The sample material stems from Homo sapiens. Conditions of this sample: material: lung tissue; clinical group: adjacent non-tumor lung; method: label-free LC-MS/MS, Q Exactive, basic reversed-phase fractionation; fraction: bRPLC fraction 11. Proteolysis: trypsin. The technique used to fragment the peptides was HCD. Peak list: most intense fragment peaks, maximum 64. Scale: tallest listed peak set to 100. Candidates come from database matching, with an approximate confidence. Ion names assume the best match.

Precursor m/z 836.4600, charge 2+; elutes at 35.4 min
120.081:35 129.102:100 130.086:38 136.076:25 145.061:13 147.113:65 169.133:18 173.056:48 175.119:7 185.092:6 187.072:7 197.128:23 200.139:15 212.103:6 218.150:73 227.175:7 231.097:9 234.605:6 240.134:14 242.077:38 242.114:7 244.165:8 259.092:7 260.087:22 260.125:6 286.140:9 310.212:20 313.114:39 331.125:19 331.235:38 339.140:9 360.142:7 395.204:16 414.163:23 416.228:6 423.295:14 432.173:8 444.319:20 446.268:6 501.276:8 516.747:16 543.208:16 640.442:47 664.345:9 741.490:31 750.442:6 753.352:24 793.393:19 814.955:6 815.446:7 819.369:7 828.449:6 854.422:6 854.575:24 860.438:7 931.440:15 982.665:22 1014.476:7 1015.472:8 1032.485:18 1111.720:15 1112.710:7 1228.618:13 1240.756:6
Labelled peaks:
m/z 129.102: y1-H2O
m/z 218.150: y2
m/z 147.113: y1
m/z 173.056: b1
m/z 640.442: y6
m/z 313.114: b3-H2O
m/z 130.086: y1-NH3
m/z 242.077: b2-H2O
m/z 331.235: y3
m/z 741.490: y7
m/z 854.575: y8
m/z 414.163: b4-H2O
m/z 197.128: internal PV
m/z 982.665: y9
m/z 260.087: b2
m/z 444.319: y4
m/z 310.212: internal PVL
m/z 331.125: b3
m/z 1032.485: b9
m/z 169.133: internal PV-CO
m/z 543.208: b5-H2O
m/z 516.747: b9^2
m/z 200.139: y2-H2O
m/z 1111.720: y10
m/z 931.440: b8
m/z 423.295: internal PVLL
m/z 1228.618: b11
m/z 145.061: a1
m/z 231.097: internal TE
m/z 1015.472: b9-NH3
m/z 432.173: b4
m/z 227.175: internal LL
m/z 259.092: internal EE
m/z 360.142: internal TEE
m/z 242.114: internal SAT-H2O
m/z 1014.476: b9-H2O
m/z 750.442: y14^2
m/z 1240.756: y11
m/z 260.125: internal SAT
Shortlist: {"[Carbamyl]-ESATEEKLTPVLLAK": 0.99}
PTMs: carbamylation on the N-terminus
Molecular formula: C73H126N18O26
Explained intensity: 78%
Source protein: Dynactin subunit 2 (DCTN2, Q13561)
Organism: Homo sapiens
Neutral mass: 1670.905 Da